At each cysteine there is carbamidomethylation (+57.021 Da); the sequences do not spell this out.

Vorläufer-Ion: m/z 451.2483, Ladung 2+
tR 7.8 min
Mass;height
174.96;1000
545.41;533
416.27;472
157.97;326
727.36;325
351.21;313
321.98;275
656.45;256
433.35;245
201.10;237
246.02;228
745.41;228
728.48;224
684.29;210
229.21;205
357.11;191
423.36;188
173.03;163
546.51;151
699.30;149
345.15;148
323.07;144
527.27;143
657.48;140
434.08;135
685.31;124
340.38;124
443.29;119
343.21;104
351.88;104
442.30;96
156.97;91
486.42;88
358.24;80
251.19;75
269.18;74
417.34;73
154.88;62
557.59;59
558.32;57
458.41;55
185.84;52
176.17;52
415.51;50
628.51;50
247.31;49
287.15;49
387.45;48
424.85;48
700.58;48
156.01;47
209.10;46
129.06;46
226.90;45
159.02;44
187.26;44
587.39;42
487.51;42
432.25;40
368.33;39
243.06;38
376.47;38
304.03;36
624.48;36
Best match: AEREAVAR
Certainty: 0.99
PTMs: none
Monoisotopic mass: 900.4777 Da
Bonds covered: 6 of 7
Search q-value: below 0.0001
From protein: Modulator of FtsH protease HflC (hflC, P0ABC5)
Residues: 229-236
Organism: Escherichia coli
Precursor neutral mass: 900.482 Da
Peaks accounted for: a2 = 173.03; y1 = 174.96; b2 = 201.10; y2-NH3 = 229.21; y2 = 246.02; y3 = 345.15; y6++ = 351.21; b3 = 357.11; y4 = 416.27; y4 M+1 = 417.34; p-H2O++ = 442.30; y5-H2O = 527.27; y5 = 545.41; y5 M+1 = 546.51; b6 = 656.45; b6 M+1 = 657.48; y6-NH3 = 684.29; b7 = 727.36

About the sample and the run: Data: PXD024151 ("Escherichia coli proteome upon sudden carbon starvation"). Organism(s): Escherichia coli. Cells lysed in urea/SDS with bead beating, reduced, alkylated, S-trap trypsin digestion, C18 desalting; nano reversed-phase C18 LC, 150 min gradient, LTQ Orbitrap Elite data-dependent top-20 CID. Digestion enzyme: trypsin. The instrument was LTQ Orbitrap Elite, and the fragmentation method was CID. The fragment scans are low resolution (about ±0.5 m/z).